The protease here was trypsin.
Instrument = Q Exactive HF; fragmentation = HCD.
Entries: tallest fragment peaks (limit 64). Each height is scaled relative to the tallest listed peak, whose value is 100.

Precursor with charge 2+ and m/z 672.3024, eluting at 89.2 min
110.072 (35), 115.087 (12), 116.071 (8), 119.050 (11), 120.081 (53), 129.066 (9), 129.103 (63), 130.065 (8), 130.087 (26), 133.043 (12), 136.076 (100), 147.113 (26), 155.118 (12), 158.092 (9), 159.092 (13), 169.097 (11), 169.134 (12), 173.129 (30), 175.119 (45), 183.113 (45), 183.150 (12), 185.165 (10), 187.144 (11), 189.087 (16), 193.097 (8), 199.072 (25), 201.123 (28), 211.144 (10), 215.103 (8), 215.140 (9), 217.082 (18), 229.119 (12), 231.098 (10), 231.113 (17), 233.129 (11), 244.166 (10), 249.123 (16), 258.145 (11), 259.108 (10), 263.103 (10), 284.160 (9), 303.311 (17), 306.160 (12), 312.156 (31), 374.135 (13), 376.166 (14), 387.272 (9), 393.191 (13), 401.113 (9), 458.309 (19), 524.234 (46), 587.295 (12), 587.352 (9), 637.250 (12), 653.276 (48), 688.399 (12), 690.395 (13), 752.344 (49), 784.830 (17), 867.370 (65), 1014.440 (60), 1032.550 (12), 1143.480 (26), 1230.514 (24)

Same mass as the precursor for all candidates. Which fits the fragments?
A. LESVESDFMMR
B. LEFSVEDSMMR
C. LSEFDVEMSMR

Best fit: C
Looking at matched b and y ions, we get 4 for A, 5 for B and 11 for C.

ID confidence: 99%
Peak assignments: y1 at 175.12, y2 at 306.16, y3 at 393.19, y4 at 524.23, y5 at 653.28, y6 at 752.34, y7 at 867.37, y8 at 1014.44, y9 at 1143.48, y10 at 1230.51, b2 at 201.12, y1-NH3 at 158.09, y3-NH3 at 376.17, b2-H2O at 183.11, b3-H2O at 312.16, a2 at 173.13, int(SE-CO) at 189.09, int(SE-H2O) at 199.07, int(DV) at 215.10, int(SE) at 217.08, int(VE) at 229.12, int(FD) at 263.10, imm. F at 120.08